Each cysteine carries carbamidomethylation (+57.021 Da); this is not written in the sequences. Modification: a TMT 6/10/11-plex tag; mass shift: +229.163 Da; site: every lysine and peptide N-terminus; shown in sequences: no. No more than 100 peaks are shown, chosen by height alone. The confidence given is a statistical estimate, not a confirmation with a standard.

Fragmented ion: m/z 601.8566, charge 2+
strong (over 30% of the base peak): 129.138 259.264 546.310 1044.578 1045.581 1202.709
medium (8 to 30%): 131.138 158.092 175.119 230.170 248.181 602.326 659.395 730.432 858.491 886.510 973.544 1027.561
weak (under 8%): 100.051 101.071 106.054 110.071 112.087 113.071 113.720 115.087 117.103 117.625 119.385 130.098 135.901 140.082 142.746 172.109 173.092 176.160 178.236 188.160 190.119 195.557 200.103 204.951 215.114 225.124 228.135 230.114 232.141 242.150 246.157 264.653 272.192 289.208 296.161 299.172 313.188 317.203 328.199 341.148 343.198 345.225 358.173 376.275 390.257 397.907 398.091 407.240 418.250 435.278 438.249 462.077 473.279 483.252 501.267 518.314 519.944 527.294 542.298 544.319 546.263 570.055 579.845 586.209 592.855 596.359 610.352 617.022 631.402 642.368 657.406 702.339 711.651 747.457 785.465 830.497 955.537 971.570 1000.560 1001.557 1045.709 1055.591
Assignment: STQIAQLGR [very strong]
PTMs: only the fixed ones | Calculated monoisotopic mass: 1201.6982 Da | Mass error: +0.4 ppm | Cleavages seen: 8 of 8 | Protein's organism: Bacillus subtilis | Order not shown by the fragments: none
Peak identities: 101.071 imm(Q), 112.087 imm(R-NH3), 129.138 reporter, 131.138 reporter, 158.092 y1-NH3+, 175.119 y1+, 215.114 y2-NH3+, 230.170 cleaved tag, 232.141 y2+, 289.208 a1+, 299.172 internal QLG, 313.188 internal QIA, 317.203 b1+, 328.199 y3-NH3+, 343.198 internal TQI, 345.225 y3+, 390.257 a2+, 418.250 b2+, 473.279 y4+, 518.314 a3+, 527.294 y5-NH3+, 544.319 y5+, 546.310 b3+, 592.855 precursor-H2O++, 631.402 a4+, 642.368 b4-NH3+, 657.406 y6+, 659.395 b4+, 730.432 b5+, 785.465 y7+, 830.497 a6+, 858.491 b6+, 886.510 y8+, 971.570 b7+, 1202.709 precursor+

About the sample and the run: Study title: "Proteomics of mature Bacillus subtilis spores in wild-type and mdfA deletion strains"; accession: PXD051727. Organism of origin: Bacillus subtilis PY79. Sample conditions: strain: PY79; material: mature spores; extract: high pH reversed-phase peptide fraction; fraction: 8. The protein sample was treated with trypsin for digestion. Source instrument: Orbitrap Fusion.